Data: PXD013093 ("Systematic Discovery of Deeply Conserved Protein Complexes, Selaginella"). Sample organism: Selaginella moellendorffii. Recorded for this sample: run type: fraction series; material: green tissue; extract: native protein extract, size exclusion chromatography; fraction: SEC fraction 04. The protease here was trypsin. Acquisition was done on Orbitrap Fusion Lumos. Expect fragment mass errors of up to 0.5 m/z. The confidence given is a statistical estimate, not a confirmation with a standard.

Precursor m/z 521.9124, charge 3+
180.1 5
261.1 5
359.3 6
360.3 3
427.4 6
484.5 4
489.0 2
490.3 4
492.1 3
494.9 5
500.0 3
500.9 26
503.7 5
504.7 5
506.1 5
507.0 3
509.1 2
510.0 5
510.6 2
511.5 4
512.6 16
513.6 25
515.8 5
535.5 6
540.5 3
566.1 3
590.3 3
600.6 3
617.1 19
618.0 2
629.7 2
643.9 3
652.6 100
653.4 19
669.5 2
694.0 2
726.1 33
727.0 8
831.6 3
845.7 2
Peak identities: 261.1 (b2) | 427.4 (y7++) | 512.6 (b9++) | 540.5 (y4) | 617.1 (y10++) | 652.6 (y11++) | 726.1 (y12++)
Peptide call: IM[Oxidation]AYSELAEHNNR (firm)
Elemental formula: C65H102N20O23S
Precursor mass error: +0.4 ppm
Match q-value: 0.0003
Source protein: Cytochrome b5 heme-binding domain-containing protein (SELMODRAFT_271829, D8SRW7)
Position in protein: 4-16
Taxon: Selaginella moellendorffii
Order not fixed by the main ion series: Y4-E6, L7-E9, H10-R13